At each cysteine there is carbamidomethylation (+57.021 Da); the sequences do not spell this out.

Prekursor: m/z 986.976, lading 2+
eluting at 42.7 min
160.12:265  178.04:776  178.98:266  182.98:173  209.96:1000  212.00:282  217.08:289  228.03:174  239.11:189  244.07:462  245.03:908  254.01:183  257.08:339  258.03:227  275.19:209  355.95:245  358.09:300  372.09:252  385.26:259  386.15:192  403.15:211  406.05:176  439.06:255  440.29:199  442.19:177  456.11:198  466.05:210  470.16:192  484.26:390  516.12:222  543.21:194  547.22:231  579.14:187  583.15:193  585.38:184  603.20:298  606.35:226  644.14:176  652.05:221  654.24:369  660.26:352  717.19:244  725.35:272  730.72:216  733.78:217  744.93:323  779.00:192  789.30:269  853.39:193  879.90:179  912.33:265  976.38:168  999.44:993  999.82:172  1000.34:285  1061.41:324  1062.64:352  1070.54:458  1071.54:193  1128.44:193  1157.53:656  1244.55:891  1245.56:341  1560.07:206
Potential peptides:
1. DEIDQQSSAPLEGSLQQK	secure
Formula: C81H133N23O34; Share of listed intensity explained: 39%; Bonds covered: 12 of 17; Neutral mass: 1971.937 Da; Order taken from the database: D1-E2, D4-Q6, P10-L11, Q17-K18
Fragment matches: 275.19: y2+ | 403.15: y3+ | 516.12: y4+ | 603.20: y5+ | 660.26: y6+ | 789.30: y7+ | 999.44: y9+ | 1070.54: y10+ | 1157.53: y11+ | 579.14: y11++ | 1244.55: y12+ | 245.03: b2+ | 358.09: b3+ | 257.08: y2-H2O+ | 456.11: b4-NH3+ | 583.15: b5-H2O+ | 217.08: a2+ | 1071.54: y10+ M+1 | 1245.56: y12+ M+1

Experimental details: Proteins were cut into peptides with trypsin. Acquired with HCD fragmentation. MS2 resolution: low (0.5 m/z tolerance).